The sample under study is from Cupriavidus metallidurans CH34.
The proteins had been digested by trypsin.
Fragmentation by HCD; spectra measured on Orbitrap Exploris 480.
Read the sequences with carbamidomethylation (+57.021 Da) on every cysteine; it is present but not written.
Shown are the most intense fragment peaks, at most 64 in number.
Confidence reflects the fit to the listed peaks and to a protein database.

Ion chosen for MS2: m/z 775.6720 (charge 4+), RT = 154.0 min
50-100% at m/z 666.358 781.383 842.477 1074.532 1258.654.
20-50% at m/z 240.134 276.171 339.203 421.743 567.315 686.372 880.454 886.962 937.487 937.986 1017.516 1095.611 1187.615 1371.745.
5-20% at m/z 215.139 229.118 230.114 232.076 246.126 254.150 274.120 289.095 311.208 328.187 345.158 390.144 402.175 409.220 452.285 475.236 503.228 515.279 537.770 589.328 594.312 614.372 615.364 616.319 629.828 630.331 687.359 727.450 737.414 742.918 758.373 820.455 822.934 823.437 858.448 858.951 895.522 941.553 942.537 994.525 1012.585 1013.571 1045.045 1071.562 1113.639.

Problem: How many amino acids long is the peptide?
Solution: Number of residues: 30.

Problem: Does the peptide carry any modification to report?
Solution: Yes; deamidation on N24.

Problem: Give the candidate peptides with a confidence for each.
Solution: FKPAAVIDVATLTGACIIALGHVN(+0.98)SGLYAR
Assignment confidence: 99%

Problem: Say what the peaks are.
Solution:
  215.139 internal TL
  229.118 internal ID
  230.114 internal TGA
  232.076 internal AC
  240.134 internal PAA
  246.126 internal CI-28
  274.120 internal CI
  276.171 b2
  289.095 internal GAC
  328.187 internal VID
  339.203 internal PAAV
  345.158 internal ACI
  390.144 internal TGAC
  409.220 y3
  421.743 b8^2
  452.285 internal PAAVI
  537.770 y10^2
  567.315 internal PAAVID
  594.312 y11^2
  614.372 b6
  629.828 y12^2
  630.331 y12^2 isotope
  666.358 y6
  686.372 y13^2
  727.450 b7
  742.918 y14^2
  781.383 y7
  822.934 y15^2
  823.437 y15^2 isotope
  842.477 b8
  858.448 y16^2
  858.951 y16^2 isotope
  880.454 y8
  886.962 y17^2
  937.487 y18^2
  937.986 y18^2 isotope
  941.553 b9
  1012.585 b10
  1013.571 b20^2
  1017.516 y9
  1071.562 y21-17^2
  1074.532 y10
  1095.611 b11-18
  1113.639 b11
  1187.615 y11
  1258.654 y12
  1371.745 y13